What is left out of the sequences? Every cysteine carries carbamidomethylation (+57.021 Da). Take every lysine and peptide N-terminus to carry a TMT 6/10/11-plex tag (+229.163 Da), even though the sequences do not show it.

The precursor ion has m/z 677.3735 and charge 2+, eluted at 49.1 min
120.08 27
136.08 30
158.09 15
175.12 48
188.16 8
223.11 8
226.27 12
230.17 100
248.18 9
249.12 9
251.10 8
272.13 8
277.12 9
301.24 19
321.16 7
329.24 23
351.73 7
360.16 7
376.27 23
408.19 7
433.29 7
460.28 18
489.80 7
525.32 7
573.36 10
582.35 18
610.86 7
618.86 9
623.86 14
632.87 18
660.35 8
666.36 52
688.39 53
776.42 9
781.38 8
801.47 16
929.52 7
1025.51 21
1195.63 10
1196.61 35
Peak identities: 136.08 Y immonium, 158.09 y1-NH3, 175.12 y1, 223.11 int. SY-CO, 230.17 cleaved tag, 251.10 int. SY, 301.24 a1, 321.16 y2-NH3, 329.24 b1, 360.16 int. MLD, 408.19 y3-NH3, 460.28 b2, 573.36 b3, 666.36 y5, 688.39 b4, 781.38 y6, 801.47 b5, 929.52 b6, 1025.51 y8
Putative peptide: VMLDLQSYR
Probability: 99%
Competing matches: none
Matched intensity: 64%
Bonds covered: 7 of 8
Species: Homo sapiens

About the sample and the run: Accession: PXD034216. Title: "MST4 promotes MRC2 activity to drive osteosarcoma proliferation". The sample was sourced from Homo sapiens. Conditions of this sample: strain: SaOS-2; material: osteosarcoma cells; tmt mix: MST4 overexpression and empty vector control, three replicates each. Digest: trypsin. Spectra were recorded on Orbitrap Fusion using HCD fragmentation.